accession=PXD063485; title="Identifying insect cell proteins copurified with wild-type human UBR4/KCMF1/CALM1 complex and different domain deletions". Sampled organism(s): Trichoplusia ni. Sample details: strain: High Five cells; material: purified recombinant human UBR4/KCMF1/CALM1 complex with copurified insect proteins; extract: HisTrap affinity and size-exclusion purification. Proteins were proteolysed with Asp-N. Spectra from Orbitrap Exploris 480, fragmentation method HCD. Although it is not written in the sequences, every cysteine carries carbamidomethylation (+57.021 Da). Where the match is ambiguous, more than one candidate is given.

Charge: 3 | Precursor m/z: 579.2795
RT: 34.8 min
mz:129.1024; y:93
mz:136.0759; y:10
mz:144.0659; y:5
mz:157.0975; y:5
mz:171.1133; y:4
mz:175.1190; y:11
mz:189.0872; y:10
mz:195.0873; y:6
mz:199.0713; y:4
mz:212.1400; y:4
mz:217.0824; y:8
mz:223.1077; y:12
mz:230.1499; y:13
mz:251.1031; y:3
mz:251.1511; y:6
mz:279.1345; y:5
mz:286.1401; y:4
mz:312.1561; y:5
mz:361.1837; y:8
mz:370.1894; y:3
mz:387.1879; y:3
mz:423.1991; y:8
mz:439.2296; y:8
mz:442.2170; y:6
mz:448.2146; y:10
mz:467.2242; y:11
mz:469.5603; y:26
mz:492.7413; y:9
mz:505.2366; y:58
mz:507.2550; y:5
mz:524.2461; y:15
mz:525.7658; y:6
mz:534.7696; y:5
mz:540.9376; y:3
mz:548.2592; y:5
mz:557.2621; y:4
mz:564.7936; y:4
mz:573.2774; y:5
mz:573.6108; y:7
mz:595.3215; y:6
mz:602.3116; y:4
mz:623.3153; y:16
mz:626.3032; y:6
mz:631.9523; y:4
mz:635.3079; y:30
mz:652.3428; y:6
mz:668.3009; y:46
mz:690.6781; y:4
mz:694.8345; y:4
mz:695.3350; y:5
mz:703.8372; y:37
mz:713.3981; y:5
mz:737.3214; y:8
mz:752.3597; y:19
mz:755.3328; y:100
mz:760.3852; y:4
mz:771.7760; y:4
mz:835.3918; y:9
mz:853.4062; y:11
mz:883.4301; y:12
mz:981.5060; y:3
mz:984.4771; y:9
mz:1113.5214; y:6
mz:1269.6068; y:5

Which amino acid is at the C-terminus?
R (arginine).

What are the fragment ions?
129.1024 internal GV-CO, 136.0759 Y immonium, 157.0975 internal GV, 175.1190 y1, 189.0872 a2, 195.0873 internal HG, 199.0713 b2-H2O, 212.1400 internal TK-H2O, 217.0824 b2, 223.1077 internal SY-CO, 230.1499 internal TK, 251.1031 internal SY, 251.1511 internal LH, 286.1401 internal GVE, 361.1837 y3, 387.1879 internal GVET, 423.1991 internal HGVE, 439.2296 a4, 442.2170 y8^2, 448.2146 y4, 467.2242 b4, 469.5603 y13^3, 492.7413 y9^2, 505.2366 y5, 507.2550 y14^3, 524.2461 b5, 525.7658 b10-H2O^2, 534.7696 b10^2, 540.9376 y15^3, 548.2592 y10-H2O^2, 557.2621 y10^2, 573.2774 parent-H2O^3, 573.6108 parent-NH3^3, 595.3215 a6, 623.3153 b6, 626.3032 y12-H2O^2, 635.3079 y12^2, 668.3009 y6, 694.8345 y13-H2O^2, 695.3350 y13-H2O^2 M+1, 703.8372 y13^2, 737.3214 y7-H2O, 752.3597 b7, 755.3328 y7, 760.3852 y14^2, 835.3918 b8-H2O, 853.4062 b8, 883.4301 y8, 981.5060 b9, 984.4771 y9, 1113.5214 y10, 1269.6068 y12

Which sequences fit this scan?
DTLHGVETKSYGSGER
P(correct): 99%